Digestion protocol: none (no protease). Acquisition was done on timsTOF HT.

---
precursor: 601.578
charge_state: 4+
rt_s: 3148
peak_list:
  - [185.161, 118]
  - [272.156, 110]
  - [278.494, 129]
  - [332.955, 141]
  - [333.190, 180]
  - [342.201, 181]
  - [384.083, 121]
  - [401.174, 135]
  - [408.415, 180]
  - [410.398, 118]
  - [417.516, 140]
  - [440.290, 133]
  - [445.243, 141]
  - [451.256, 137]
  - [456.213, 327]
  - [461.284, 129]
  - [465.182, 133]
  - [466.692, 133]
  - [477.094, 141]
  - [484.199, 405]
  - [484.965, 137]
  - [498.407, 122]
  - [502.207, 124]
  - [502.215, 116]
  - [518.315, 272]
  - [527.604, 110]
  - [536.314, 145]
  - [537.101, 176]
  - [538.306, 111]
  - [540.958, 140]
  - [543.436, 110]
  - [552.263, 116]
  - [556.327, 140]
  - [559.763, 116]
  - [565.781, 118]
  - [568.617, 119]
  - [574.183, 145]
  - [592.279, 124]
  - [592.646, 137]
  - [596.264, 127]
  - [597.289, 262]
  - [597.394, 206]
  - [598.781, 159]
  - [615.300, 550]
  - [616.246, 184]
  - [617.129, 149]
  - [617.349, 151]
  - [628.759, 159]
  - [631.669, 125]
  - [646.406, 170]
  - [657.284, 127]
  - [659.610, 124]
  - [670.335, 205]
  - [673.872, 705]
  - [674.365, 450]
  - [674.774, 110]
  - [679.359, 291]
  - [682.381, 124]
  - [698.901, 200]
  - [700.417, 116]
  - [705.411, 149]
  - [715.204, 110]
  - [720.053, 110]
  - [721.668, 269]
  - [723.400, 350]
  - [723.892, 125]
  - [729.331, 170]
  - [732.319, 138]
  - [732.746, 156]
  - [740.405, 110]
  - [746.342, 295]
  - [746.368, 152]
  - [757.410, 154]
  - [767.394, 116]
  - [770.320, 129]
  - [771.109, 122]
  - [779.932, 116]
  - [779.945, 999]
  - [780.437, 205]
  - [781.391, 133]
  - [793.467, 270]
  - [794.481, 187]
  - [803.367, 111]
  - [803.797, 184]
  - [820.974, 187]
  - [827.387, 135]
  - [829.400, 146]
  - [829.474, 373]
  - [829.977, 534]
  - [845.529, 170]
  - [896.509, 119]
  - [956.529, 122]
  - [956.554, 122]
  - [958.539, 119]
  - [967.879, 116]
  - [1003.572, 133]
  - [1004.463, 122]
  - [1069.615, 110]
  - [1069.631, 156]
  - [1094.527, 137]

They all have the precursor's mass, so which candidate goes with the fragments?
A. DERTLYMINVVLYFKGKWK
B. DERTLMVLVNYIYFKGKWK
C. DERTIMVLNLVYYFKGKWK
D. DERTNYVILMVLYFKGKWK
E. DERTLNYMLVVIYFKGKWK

B fits best. b and y ions with a match: 9 for A, 14 for B, 12 for C, 8 for D and 9 for E.

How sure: near certain, 99%
Peak identities: 779.95 is y12²⁺; 673.87 is y10²⁺; 615.30 is b5; 829.98 is y13²⁺ iso1; 829.47 is y13²⁺; 723.40 is y11²⁺; 746.34 is b6; 518.32 is y4; 793.47 is y6; 597.29 is b5-H2O; 820.97 is y13-NH3²⁺; 333.19 is y2; 646.41 is y5; 729.33 is b6-NH3; 445.24 is int(TLMV); 401.17 is b3; 461.28 is y3; 956.53 is y7; 1069.62 is y8